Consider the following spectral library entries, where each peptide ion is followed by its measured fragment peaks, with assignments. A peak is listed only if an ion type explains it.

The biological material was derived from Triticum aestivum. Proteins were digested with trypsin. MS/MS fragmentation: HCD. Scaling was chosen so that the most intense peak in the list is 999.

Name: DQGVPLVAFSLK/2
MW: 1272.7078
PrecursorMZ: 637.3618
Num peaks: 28
120.081 126 immonium F
129.103 110 y1-H2O
147.113 74 y1
183.150 95 internal PL-CO
201.124 48 internal SL
211.145 162 internal PL
216.100 43 a2
226.083 77 b2-H2O
227.067 125 b2-NH3
244.094 748 b2
260.198 36 y2
283.104 76 b3-H2O
284.088 136 b3-NH3
301.115 999 b3
310.213 124 internal VPL
347.230 95 y3
372.188 140 a4
381.250 136 internal PLVA
400.184 45 b4
437.773 32 y8(2+)
494.299 114 y4
528.321 71 internal PLVAF
565.336 178 y5
615.352 58 internal PLVAFS
664.406 109 y6
856.530 31 y8-H2O
874.542 808 y8
1030.635 74 y10
Conf.: 0.99

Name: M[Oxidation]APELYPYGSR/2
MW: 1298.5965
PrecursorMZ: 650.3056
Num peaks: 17
136.076 424 immonium Y
155.082 84 b2-CH4SO
158.093 63 y1-NH3
175.119 391 y1
191.085 897 a2
199.108 226 internal PE-CO
219.080 203 b2
227.103 542 internal PE
340.189 317 internal PEL
503.250 83 internal PELY
541.271 126 y9(2+)
562.264 140 y5-NH3
579.290 868 y5
742.354 469 y6
855.438 480 y7
984.482 243 y8
1081.534 999 y9
Conf.: 0.99